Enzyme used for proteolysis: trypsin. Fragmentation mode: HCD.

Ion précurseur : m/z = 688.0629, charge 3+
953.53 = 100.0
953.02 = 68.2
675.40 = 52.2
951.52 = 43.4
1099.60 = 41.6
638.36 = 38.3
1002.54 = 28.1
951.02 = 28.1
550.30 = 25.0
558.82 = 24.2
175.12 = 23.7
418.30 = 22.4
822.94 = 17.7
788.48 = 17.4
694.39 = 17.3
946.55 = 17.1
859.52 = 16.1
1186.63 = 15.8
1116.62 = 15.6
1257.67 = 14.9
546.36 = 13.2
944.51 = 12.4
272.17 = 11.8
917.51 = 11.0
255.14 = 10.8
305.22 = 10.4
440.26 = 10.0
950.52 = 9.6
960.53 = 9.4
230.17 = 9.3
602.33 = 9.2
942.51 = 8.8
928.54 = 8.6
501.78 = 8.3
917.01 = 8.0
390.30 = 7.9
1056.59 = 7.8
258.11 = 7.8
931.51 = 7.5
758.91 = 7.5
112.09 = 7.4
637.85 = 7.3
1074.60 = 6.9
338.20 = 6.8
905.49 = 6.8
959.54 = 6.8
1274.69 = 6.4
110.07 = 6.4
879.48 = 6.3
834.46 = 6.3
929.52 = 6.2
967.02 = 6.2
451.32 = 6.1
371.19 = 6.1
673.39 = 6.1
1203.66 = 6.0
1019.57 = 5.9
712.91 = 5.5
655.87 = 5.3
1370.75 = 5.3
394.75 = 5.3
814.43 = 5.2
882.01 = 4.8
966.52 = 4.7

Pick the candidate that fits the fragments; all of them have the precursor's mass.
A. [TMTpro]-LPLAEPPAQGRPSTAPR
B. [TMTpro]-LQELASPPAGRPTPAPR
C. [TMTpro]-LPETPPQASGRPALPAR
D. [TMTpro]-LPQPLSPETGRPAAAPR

(B)
Matched b and y ions stand at 4 for A, 21 for B, 3 for C and 4 for D.

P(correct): 99%
Annotation:
ion	m/z
y1	175.12
y2	272.17
y4	440.26
y6	638.36
y10	1019.57
y11	1116.62
y11++	558.82
y12	1203.66
y12++	602.33
y13	1274.69
y13++	637.85
y14++	694.39
y15++	758.91
y16++	822.94
b1	418.30
b2	546.36
b3	675.40
b4	788.48
b5	859.52
b6	946.55
b11++	712.91
y2-NH3	255.14
y8-NH3	834.46
y9-NH3	905.49
y10-NH3	1002.54
y10-NH3++	501.78
y11-NH3	1099.60
y11-NH3++	550.30
y12-NH3	1186.63
y13-NH3	1257.67
y14-NH3	1370.75
y16-NH3++	814.43
b6-H2O	928.54
b6-NH3	929.52
a1	390.30
int. QE	258.11
int. QEL	371.19
immonium R-NH3	112.09
cleaved tag	305.22